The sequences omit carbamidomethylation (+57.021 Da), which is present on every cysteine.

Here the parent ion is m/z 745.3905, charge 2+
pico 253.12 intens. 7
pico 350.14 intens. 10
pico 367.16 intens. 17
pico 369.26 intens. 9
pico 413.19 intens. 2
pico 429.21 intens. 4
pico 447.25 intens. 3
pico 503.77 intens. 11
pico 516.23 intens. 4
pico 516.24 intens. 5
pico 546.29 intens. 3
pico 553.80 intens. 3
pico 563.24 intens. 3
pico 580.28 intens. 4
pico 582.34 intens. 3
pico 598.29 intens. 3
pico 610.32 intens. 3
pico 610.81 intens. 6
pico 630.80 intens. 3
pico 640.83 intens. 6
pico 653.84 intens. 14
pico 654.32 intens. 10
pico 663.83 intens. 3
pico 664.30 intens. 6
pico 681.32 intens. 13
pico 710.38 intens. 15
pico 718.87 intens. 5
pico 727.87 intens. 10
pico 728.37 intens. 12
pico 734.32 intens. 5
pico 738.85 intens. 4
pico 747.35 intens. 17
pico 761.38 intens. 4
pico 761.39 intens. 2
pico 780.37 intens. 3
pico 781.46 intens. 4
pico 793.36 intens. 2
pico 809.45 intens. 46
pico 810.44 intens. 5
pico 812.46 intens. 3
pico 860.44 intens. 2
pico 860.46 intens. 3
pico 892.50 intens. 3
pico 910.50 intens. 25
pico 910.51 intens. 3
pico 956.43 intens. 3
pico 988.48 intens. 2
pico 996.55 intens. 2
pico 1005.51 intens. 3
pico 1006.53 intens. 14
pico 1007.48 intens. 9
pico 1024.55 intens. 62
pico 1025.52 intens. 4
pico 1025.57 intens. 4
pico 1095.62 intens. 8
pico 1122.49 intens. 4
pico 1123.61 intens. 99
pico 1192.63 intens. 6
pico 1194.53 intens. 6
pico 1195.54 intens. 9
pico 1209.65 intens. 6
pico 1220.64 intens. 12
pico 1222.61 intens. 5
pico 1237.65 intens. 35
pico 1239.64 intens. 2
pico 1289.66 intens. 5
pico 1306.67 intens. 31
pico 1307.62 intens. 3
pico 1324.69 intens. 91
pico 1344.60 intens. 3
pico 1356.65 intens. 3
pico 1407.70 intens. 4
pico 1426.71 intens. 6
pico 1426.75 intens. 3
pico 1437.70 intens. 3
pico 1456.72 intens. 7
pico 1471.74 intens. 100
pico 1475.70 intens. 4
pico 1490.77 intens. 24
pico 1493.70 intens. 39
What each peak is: y_2 (253.12); y_3 (367.16); y_5 (580.28); y_6 (681.32); b_3 (369.26); b_6 (710.38); b_7 (809.45); b_8 (910.50); b_9 (1024.55); b_10 (1123.61); b_11 (1237.65); b_12 (1324.69); y_3-NH3 (350.14); y_5-NH3 (563.24); y_6-NH3 (664.30); y_11-NH3 2+ (630.80); b_8-H2O (892.50); b_9-H2O (1006.53); b_9-H2O 2+ (503.77); b_10-NH3 2+ (553.80); b_11-NH3 (1220.64); b_11-H2O 2+ (610.32); b_11-NH3 2+ (610.81); b_12-H2O (1306.67); b_12-H2O 2+ (653.84); a_7 (781.46); a_9 (996.55); a_10 (1095.62); a_11 (1209.65); internal TNVN (429.21)
ID: VIRPDEVTNVNSF [99%]
Modifications: none; Monoisotopic mass: 1488.7573 Da; Error: +6.2 ppm; Matched intensity: 60%; Backbone bonds with an ion: 8 of 12; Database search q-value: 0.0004; Protein: Phage protein (A0A6M4B7D8); Peptide ends: one end was not made by the enzyme; Residues the ladder does not order: V1-R3, P4-E6

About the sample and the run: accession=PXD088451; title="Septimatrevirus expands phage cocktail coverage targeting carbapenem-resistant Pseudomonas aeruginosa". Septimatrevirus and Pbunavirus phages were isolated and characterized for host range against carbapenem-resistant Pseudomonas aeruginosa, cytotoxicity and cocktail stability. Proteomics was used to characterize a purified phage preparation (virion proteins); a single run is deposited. Cleavage enzyme: trypsin. Spectra were acquired on timsTOF HT.